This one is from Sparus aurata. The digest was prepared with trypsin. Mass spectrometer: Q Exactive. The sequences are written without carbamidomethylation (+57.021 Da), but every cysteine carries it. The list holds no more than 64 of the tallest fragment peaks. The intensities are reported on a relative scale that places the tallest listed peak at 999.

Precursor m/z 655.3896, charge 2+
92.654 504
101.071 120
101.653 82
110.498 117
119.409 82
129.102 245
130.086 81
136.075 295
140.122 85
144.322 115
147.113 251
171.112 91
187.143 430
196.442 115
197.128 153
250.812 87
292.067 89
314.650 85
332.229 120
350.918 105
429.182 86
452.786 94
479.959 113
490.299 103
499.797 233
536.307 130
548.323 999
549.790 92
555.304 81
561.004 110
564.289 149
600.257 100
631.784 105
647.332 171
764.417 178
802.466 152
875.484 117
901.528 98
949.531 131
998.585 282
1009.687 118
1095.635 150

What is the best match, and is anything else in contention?
TLPPVLELDGKK
Confidence in the match: secure

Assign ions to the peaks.
147.11 = y1, 332.23 = y3, 802.47 = y7, 901.53 = y8, 998.59 = y9, 499.80 = y9++, 1095.64 = y10, 548.32 = y10++, 129.10 = y1-H2O, 130.09 = y1-NH3, 197.13 = b2-H2O, 490.30 = b5-H2O, 187.14 = a2, 536.31 = internal-PPVLE

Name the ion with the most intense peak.
What appears at m/z 548.323 is y10++, namely the last 10 residues (PPVLELDGKK), charge 2+.